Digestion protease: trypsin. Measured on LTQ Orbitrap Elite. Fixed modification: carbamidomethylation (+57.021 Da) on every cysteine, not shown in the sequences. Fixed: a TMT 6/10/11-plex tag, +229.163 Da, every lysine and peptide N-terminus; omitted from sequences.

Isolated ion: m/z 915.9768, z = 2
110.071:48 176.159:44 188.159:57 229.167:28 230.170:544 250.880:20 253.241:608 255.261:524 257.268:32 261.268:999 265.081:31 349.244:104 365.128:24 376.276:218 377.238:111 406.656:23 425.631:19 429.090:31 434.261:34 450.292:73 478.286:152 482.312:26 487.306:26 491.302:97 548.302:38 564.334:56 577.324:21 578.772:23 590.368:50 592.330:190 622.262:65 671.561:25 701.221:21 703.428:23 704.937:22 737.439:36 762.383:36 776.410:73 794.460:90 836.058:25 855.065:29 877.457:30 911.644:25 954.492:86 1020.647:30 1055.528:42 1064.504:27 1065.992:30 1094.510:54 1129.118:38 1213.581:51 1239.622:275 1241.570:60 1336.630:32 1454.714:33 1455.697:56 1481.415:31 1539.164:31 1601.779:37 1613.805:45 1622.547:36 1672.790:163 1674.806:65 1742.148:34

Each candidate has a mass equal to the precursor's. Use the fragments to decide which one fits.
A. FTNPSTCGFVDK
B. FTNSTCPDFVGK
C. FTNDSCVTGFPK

FTNPSTCGFVDK, choice A. The b and y ions that match come to 15 for A, 8 for B and 7 for C.

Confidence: 0.99
Fragment ions: y1 (376.28); y2 (491.30); y3 (590.37); y4 (737.44); y5 (794.46); y6 (954.49); y9 (1239.62); y11 (1454.71); b1 (377.24); b2 (478.29); b3 (592.33); b5 (776.41); b6 (877.46); b8 (1094.51); b9 (1241.57); y10-NH3 (1336.63); a1 (349.24); a2 (450.29); a3 (564.33); a9 (1213.58); internal CGF (365.13); intact tag (230.17)